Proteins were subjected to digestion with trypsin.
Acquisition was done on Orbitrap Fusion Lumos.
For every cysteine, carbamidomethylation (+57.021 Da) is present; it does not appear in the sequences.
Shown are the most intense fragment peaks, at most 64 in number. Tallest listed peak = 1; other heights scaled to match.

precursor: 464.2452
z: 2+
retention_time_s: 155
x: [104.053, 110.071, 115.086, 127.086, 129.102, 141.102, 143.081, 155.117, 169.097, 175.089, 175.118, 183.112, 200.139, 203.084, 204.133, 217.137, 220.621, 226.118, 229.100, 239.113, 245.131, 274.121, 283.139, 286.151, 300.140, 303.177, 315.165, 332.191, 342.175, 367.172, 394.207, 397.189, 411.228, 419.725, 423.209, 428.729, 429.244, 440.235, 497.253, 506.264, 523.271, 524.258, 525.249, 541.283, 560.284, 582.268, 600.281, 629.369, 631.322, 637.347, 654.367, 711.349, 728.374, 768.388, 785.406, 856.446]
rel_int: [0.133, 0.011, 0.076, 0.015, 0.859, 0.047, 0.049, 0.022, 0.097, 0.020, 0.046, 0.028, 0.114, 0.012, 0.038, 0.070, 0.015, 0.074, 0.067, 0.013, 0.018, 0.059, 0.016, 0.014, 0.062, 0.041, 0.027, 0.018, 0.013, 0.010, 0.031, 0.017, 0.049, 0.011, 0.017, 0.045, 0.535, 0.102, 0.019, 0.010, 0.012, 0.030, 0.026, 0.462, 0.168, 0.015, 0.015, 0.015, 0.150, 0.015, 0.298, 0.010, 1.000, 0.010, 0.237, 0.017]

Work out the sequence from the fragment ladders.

For the precursor at m/z 464.2452 in charge state 2+, the neutral mass is 926.476 Da.

y series, read from the C-terminus, starting from water plus a proton (19.018):
y1 175.118: +156.100 = R
y2 303.177: +128.059 = Q
y3 440.235: +137.058 = H
y4 541.283: +101.048 = T
y5 654.367: +113.084 = L/I
y6 785.406: +131.039 = M
y7 856.446: +71.040 = A
Step from the last y ion to MH+: 71.04 = A

b ions: N-terminus first, starting mass one proton (1.007):
b2 143.081: +142.074 = maybe A + A
b3 274.121: +131.040 = M

Sequence matched: AAMITHQR (theoretical mass 926.476 Da). Caveat: nothing in these steps tells L from I.

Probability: 99%
Explained peaks:
* 104.053 = imm M
* 110.071 = imm H
* 115.086 = a2
* 143.081 = b2
* 175.118 = y1
* 274.121 = b3
* 286.151 = y2-NH3
* 303.177 = y2
* 367.172 = internal-THQ
* 423.209 = y3-NH3
* 428.729 = y7 2+
* 440.235 = y3
* 523.271 = y4-H2O
* 524.258 = y4-NH3
* 541.283 = y4
* 654.367 = y5
* 785.406 = y6
* 856.446 = y7